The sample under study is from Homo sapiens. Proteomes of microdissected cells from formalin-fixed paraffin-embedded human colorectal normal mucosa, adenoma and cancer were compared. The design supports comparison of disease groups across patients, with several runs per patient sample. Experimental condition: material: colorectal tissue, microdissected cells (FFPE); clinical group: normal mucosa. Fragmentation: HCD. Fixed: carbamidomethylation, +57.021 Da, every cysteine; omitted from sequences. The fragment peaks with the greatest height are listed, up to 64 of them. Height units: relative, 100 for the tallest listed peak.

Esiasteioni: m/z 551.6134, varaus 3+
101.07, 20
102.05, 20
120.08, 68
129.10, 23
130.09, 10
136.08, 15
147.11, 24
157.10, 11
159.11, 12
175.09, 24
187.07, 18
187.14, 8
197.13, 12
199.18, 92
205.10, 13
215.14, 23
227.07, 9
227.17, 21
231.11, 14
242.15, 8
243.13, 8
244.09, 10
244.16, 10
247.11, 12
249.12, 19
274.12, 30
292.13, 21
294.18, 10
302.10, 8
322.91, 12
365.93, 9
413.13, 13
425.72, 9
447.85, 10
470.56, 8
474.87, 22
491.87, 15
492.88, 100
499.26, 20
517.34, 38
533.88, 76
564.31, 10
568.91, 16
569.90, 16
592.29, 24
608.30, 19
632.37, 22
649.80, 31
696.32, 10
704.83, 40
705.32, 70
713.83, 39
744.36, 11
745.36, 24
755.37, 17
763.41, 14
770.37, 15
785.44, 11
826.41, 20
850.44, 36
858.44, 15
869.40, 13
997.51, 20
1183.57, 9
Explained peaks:
199.18 a2
705.32 y12-NH3^2
120.08 immonium F
704.83 y12-H2O^2
713.83 y12^2
517.34 y4
850.44 y7
649.80 y11^2
745.36 b13-NH3^2
592.29 y10^2
147.11 y1
129.10 y1-H2O
632.37 y5
227.17 b2
997.51 y8
102.05 immonium E
101.07 immonium Q
499.26 y8^2
187.07 int GE
770.37 y13^2
763.41 y6
130.09 y1-NH3
244.09 int QD
1183.57 y10
425.72 y7^2
302.10 int DGE
242.15 int LQ
Candidates:
* LLQDGEFSMDLRTK | 99%
Mods: none | Chemical formula: C71H117N19O24S | Precursor error: -3.4 ppm | Share of listed intensity explained: 52% | Source protein: Profilin-1 (PFN1, P07737) | Position in protein: 78-91 | Protein's organism: Homo sapiens | Neutral mass: 1651.818 Da | Residues the ladder does not order: G5-E6, L11-T13